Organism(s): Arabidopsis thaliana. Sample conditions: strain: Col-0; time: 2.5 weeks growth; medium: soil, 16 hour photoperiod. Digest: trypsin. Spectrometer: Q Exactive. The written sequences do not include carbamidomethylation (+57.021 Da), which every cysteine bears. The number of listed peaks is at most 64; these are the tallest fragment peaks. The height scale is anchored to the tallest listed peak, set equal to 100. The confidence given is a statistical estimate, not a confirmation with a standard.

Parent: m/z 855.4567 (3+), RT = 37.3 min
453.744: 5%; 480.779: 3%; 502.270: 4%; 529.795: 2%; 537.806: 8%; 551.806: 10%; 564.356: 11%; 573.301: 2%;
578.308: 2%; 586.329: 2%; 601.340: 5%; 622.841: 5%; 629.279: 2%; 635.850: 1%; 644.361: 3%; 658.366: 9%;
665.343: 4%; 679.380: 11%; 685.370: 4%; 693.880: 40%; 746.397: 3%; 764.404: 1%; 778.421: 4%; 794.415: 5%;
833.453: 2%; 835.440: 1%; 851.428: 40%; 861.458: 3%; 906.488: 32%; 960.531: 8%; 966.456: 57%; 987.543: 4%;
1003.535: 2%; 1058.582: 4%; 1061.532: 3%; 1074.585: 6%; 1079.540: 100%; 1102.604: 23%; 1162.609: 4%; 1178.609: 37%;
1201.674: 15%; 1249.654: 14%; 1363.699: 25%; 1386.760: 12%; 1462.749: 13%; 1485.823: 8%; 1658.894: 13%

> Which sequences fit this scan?
AAVSALQHQPVVNAVIDGDDIIYR - 99%

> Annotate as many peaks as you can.
564.356 → y4
679.380 → y5
794.415 → y6
851.428 → y7
966.456 → y8
1079.540 → y9
1178.609 → y10
1249.654 → y11
1363.699 → y12
1462.749 → y13
1658.894 → y15
778.421 → b8
906.488 → b9
453.744 → b9++
1003.535 → b10
502.270 → b10++
1102.604 → b11
551.806 → b11++
1201.674 → b12
601.340 → b12++
658.366 → b13++
1386.760 → b14
693.880 → b14++
1485.823 → b15
1061.532 → y9-H2O
685.370 → b14-NH3++

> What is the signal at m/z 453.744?
m/z 453.744 is labelled b9++, which refers to the first 9 residues (AAVSALQHQ), charge 2+.

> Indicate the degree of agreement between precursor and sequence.
The error is +3.4 ppm, given a calculated m/z of 855.4538.

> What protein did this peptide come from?
Dihydrolipoyllysine-residue succinyltransferase component of 2-oxoglutarate dehydrogenase complex 1, mitochondrial (At5g55070, Q9FLQ4), residues 300 to 323; it is shared, with other genes numbering 7.